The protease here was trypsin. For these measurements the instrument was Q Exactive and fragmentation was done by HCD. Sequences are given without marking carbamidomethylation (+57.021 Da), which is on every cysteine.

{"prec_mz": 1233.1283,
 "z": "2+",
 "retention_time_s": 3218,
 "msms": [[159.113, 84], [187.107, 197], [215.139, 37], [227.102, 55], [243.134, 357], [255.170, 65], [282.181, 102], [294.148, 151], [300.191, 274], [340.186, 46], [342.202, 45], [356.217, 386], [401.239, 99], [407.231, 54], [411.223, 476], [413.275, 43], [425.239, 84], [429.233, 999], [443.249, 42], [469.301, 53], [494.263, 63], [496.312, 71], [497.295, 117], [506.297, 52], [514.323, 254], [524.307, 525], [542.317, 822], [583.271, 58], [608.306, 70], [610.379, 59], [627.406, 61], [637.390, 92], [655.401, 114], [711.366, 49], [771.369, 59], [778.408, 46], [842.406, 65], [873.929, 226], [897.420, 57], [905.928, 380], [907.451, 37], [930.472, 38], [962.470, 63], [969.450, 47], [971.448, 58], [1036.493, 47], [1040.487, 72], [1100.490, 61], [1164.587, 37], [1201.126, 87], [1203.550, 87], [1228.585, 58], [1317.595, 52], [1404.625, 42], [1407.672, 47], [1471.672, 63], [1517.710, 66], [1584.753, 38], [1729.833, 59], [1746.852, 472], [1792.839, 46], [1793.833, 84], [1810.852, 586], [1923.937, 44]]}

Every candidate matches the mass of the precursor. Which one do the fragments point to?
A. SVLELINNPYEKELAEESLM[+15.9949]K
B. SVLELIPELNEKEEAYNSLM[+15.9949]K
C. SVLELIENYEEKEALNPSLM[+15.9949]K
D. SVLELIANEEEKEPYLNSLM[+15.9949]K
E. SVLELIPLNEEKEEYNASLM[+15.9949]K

It is B, SVLELIPELNEKEEAYNSLM[+15.9949]K.

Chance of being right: 0.99
Peak assignments: 159.113 [a2]; 187.107 [b2]; 215.139 [LE-CO internal]; 227.102 [PE internal]; 243.134 [LE internal]; 282.181 [b3-H2O]; 294.148 [y2]; 300.191 [b3]; 340.186 [IPE internal]; 342.202 [VLE internal]; 356.217 [LEL internal]; 401.239 [a4]; 407.231 [y3]; 411.223 [b4-H2O]; 429.233 [b4]; 469.301 [LELI internal]; 494.263 [y4]; 514.323 [a5]; 524.307 [b5-H2O]; 542.317 [b5]; 583.271 [PELNE internal]; 608.306 [y5]; 627.406 [a6]; 637.390 [b6-H2O]; 655.401 [b6]; 711.366 [PELNEK internal]; 771.369 [y6]; 778.408 [y7-CH4SO]; 842.406 [y7]; 873.929 [y15-CH4SO++]; 897.420 [y15-NH3++]; 905.928 [y15++]; 907.451 [y8-CH4SO]; 930.472 [y16-CH4SO++]; 962.470 [y16++]; 971.448 [y8]; 1036.493 [y9-CH4SO]; 1100.490 [y9]; 1164.587 [y10-CH4SO]; 1201.126 [prec-CH4SO++]; 1228.585 [y10]; 1407.672 [y12-CH4SO]; 1471.672 [y12]; 1584.753 [y13]; 1746.852 [y15-CH4SO]; 1792.839 [y15-H2O]; 1793.833 [y15-NH3]; 1810.852 [y15]; 1923.937 [y16]